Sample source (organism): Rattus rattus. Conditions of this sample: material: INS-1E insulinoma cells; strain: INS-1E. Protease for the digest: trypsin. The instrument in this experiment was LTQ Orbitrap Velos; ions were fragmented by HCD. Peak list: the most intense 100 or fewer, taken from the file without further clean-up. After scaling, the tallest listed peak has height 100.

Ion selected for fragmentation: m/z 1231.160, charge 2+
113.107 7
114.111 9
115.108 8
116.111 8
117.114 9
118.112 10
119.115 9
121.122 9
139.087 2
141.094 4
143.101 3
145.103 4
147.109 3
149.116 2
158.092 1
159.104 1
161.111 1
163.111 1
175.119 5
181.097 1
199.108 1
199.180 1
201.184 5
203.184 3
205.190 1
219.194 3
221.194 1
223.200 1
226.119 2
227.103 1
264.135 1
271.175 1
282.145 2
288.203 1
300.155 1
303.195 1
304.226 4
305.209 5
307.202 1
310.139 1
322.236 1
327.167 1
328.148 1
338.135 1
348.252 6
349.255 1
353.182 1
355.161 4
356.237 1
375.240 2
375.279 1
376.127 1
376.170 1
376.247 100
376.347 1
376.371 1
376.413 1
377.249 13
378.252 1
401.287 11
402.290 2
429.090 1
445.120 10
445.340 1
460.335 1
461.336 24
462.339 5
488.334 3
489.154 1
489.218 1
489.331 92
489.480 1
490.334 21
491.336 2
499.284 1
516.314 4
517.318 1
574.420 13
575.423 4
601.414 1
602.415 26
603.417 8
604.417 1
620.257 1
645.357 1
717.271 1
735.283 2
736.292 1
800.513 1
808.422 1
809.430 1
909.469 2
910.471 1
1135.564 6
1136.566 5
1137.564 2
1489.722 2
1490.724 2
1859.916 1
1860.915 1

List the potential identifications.
(+304.21)-ALIPTTAPQEPETYEDIIR, probability 99%

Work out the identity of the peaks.
- b1, 376.25
- b2, 489.33
- b3, 602.42
- a2, 461.34
- b2 isotope, 490.33
- a3, 574.42
- y3, 401.29
- reporter ion, 118.11
- reporter ion, 121.12
- reporter ion, 117.11
- reporter ion, 114.11
- reporter ion, 119.12
- b3 isotope, 603.42
- reporter ion, 116.11
- reporter ion, 115.11
- reporter ion, 113.11
- y9, 1135.56
- a1, 348.25
- y1, 175.12
- tag ion, 305.21
- y9 isotope, 1136.57
- a2 isotope, 462.34
- a3 isotope, 575.42
- int. PQE, 355.16
- y4, 516.31
- y3 isotope, 402.29
- y7, 909.47
- b2 2nd isotope, 491.34
- int. PQ, 226.12
- int. PTT-H2O, 282.15
- y12 isotope, 1490.72
- int. PETYED, 735.28
- y12, 1489.72
- y9 2nd isotope, 1137.56
- y4 isotope, 517.32
- y7 isotope, 910.47
- y2, 288.20
- y16 isotope, 1860.92
- y6, 808.42
- a1 isotope, 349.26
- y2-NH3, 271.18
- y4-NH3, 499.28
- b3 2nd isotope, 604.42
- y5, 645.36
- int. PET, 328.15
- int. PETYED isotope, 736.29
- int. PT-H2O, 181.10
- int. PTT, 300.16
- int. PT, 199.11
- int. PETYE, 620.26
- int. EP, 227.10
- y6 isotope, 809.43
- y16, 1859.92
- y1-NH3, 158.09
- b5, 800.51
- int. PET-H2O, 310.14

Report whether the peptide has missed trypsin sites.
There are none.

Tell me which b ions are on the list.
b1, b2, b3 and b5.

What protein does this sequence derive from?
Aromatic-L-amino-acid decarboxylase (Ddc, P14173, Rattus norvegicus), residues 40 to 58 (other genes whose proteins hold it: 1).

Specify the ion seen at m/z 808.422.
That peak, m/z 808.422, is y6: the last 6 residues (YEDIIR), charge 1+.